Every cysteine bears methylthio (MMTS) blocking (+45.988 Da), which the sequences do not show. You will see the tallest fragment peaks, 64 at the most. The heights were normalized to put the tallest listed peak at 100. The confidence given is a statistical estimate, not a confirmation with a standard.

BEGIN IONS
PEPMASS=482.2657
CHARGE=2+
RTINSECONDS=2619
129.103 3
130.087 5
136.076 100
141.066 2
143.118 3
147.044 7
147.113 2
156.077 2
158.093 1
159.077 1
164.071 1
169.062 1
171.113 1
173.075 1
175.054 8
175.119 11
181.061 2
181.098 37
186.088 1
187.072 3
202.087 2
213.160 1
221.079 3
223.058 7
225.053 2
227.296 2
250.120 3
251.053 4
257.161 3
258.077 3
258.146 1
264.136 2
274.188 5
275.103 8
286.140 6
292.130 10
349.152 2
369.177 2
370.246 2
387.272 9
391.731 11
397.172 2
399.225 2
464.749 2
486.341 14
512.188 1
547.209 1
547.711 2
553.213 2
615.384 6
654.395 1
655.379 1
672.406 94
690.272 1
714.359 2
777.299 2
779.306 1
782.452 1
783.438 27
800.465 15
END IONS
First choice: YQGEVIVR (firm, 99%)
Mods: none
Theoretical neutral mass: 962.5185 Da
Backbone bonds with an ion: 7 of 7
Neutral mass: 962.517 Da
Order taken from the database: none
Matched peaks: 175.119 [y_1] | 274.188 [y_2] | 387.272 [y_3] | 486.341 [y_4] | 615.384 [y_5] | 672.406 [y_6] | 800.465 [y_7] | 292.130 [b_2] | 349.152 [b_3] | 158.093 [y_1-NH3] | 257.161 [y_2-NH3] | 370.246 [y_3-NH3] | 654.395 [y_6-H2O] | 655.379 [y_6-NH3] | 782.452 [y_7-H2O] | 783.438 [y_7-NH3] | 391.731 [y_7-H2O++] | 275.103 [b_2-NH3] | 264.136 [a_2] | 159.077 [GE-CO internal] | 169.062 [GE-H2O internal] | 186.088 [QG internal] | 187.072 [GE internal] | 213.160 [VI internal] | 286.140 [GEV internal] | 399.225 [GEVI internal] | 136.076 [immonium Y]

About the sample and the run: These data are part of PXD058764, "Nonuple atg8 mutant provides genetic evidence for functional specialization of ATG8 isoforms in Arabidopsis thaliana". The specimen is from Arabidopsis thaliana. Conditions of this sample: strain: Col-0; material: seedlings, 7-day-old; extract: streptavidin pull-down of biotinylated proteins, on-bead trypsin digest. Protease for the digest: trypsin. The fragmentation method was HCD, and the measurements were made on Orbitrap Exploris 480.